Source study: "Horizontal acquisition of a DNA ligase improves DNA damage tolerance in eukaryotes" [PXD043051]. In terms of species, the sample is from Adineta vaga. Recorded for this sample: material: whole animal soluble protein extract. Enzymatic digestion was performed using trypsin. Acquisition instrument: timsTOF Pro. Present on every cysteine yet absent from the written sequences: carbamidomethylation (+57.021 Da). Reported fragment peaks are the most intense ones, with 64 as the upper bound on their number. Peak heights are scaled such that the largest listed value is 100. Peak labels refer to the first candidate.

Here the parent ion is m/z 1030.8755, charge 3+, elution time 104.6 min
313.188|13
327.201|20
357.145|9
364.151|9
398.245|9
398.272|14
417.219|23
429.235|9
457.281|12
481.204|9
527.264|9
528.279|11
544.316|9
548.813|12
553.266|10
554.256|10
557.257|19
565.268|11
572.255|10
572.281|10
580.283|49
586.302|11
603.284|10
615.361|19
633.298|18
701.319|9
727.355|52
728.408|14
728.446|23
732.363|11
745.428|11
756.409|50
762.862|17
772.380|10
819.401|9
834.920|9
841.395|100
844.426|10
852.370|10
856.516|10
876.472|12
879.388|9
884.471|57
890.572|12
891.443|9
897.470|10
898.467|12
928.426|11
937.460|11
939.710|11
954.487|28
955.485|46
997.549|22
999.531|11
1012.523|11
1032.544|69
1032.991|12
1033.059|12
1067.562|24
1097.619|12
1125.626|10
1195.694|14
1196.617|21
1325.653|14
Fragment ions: 417.22 = y3; 580.28 = y4; 727.36 = y5; 841.40 = y6; 954.49 = y7; 1067.56 = y8; 1196.62 = y9; 1325.65 = y10; 313.19 = b3; 586.30 = b5; 756.41 = b7; 884.47 = b8; 997.55 = b9; 1195.69 = b11; 937.46 = y7-NH3; 327.20 = internal VVQ
Assignment: LAQICGIQIVVQAEELEELINFYQNR - confident
Mods: only the fixed ones
Matched intensity: 44%
Backbone bonds with an ion: 14 of 25